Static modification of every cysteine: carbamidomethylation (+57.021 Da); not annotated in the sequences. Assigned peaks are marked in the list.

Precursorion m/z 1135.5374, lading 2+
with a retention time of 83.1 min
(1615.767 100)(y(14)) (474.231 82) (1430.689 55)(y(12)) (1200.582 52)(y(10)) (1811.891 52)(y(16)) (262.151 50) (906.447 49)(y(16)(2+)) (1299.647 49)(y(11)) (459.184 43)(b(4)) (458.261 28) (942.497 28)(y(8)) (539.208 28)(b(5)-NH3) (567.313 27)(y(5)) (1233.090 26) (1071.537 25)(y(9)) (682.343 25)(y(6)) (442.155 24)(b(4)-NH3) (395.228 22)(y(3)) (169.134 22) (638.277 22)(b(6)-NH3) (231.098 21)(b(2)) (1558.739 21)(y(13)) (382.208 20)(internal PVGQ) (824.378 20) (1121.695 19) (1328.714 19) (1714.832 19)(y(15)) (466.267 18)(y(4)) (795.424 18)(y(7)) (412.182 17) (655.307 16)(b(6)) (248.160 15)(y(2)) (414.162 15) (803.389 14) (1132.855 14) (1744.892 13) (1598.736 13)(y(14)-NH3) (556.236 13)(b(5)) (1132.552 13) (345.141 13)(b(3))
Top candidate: TENNPVGQMVEEFLDTAFTK
Estimated confidence: 0.99
Calculated monoisotopic mass: 2269.0573 Da | Matched intensity: 69% | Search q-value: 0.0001 | Protein match: Protease (pqqE, P74305) | Location: 239-258 | Protein's organism: Synechocystis sp. | Observed mass: 2269.060 Da | Residues whose order the peaks leave open: T1-E2, T19-K20

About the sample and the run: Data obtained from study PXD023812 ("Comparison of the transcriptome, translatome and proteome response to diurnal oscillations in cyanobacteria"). Sample from Synechocystis sp. PCC 6803 substr. GT-I. Conditions of this sample: strain: PCC 6803 substrain GT-I; material: cells; medium: BG-11; setting: turbidostat photobioreactor, artificial day-night light regime, 7% CO2. Proteins were digested with trypsin. The measurements used Q Exactive HF as the mass spectrometer and HCD for fragmentation.